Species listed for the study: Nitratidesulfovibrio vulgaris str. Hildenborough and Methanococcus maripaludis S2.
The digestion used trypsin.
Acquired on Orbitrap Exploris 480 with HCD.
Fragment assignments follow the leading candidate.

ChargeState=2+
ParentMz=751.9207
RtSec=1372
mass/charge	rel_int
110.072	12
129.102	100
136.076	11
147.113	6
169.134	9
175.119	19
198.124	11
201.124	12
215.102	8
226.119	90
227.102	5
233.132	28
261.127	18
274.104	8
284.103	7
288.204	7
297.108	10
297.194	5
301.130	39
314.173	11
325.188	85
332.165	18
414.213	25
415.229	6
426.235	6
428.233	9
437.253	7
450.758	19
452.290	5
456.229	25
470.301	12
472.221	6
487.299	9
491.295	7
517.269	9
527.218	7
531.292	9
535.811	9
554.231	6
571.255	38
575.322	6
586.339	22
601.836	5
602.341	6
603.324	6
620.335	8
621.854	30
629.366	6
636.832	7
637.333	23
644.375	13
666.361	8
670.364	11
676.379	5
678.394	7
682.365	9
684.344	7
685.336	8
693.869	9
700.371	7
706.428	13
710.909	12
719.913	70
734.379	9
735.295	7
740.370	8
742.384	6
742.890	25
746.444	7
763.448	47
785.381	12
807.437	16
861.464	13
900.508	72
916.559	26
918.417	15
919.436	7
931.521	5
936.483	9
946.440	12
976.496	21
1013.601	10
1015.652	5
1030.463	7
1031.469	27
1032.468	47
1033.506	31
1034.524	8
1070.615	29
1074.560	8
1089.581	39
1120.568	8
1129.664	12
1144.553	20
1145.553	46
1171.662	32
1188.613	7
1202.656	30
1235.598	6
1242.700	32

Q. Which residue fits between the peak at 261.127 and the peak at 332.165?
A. A residue mass of 71.037, that of alanine (A), matches the observed gap of 71.038.

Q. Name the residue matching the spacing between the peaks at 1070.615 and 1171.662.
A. A gap of 101.047 fits threonine (T), residue mass 101.048.

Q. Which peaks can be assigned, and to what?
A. 175.119 -> y1, 437.253 -> y3, 706.428 -> y6, 763.448 -> y7, 900.508 -> y8, 450.758 -> y8^2, 1013.601 -> y9, 1070.615 -> y10, 535.811 -> y10^2, 1171.662 -> y11, 586.339 -> y11^2, 1242.700 -> y12, 621.854 -> y12^2, 678.394 -> y13^2, 261.127 -> b2, 332.165 -> b3, 603.324 -> b6, 426.235 -> b5-CH4SO, 472.221 -> b5-H2O, 676.379 -> b7-CH4SO, 233.132 -> a2, 575.322 -> a6, 719.913 -> prec-CH4SO^2, 110.072 -> Imm-H, 136.076 -> Imm-Y

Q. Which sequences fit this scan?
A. {"M(ox)IATGIHGGVIYVR": "good"}